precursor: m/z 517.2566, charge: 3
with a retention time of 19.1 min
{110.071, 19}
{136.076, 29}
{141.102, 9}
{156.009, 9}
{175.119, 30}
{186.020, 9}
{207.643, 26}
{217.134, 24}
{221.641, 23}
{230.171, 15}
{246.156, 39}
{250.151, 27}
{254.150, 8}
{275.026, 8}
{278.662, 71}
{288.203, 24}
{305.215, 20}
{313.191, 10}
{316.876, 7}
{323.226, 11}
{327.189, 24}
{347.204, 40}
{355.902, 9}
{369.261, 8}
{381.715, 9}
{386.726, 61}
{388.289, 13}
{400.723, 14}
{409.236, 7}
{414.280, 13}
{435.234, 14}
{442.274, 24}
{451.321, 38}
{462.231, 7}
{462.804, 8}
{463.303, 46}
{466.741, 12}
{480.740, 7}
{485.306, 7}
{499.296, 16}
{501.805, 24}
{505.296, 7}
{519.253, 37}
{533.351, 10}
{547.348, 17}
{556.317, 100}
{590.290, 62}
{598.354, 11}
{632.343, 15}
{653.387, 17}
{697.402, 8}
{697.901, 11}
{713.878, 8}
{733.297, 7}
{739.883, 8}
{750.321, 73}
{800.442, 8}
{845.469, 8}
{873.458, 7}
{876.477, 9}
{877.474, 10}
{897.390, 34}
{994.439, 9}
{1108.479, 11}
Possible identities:
1. [+304.2071]-HGGPFC[+57.0215]AGDATR (99%)
Molecular formula: C59[13C]7H101N19[15N]2O20S | Backbone bonds with an ion: 10 of 11 | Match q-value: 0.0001 | Observed mass: 1548.748 Da
What each peak is: 110.071 -> immonium H | 175.119 -> y1 | 221.641 -> b1^2 | 250.151 -> b2^2 | 278.662 -> b3^2 | 305.215 -> cleaved tag | 327.189 -> b4^2 | 347.204 -> y3 | 400.723 -> b5^2 | 414.280 -> a1 | 442.274 -> b1 | 462.231 -> y4 | 480.740 -> b6^2 | 499.296 -> b2 | 519.253 -> y5 | 556.317 -> b3 | 590.290 -> y6 | 733.297 -> y7-NH3 | 750.321 -> y7 | 800.442 -> b5 | 897.390 -> y8 | 994.439 -> y9 | 1108.479 -> y11

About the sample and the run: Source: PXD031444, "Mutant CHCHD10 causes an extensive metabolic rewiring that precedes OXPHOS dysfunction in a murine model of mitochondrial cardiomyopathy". organism=Mus musculus. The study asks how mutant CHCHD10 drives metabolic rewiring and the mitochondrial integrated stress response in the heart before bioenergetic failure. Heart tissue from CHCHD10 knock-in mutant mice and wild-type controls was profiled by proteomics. Recorded for this sample: material: heart. The protease used was trypsin. The peptide ions were fragmented by HCD; the mass spectrometer was Orbitrap Fusion Lumos.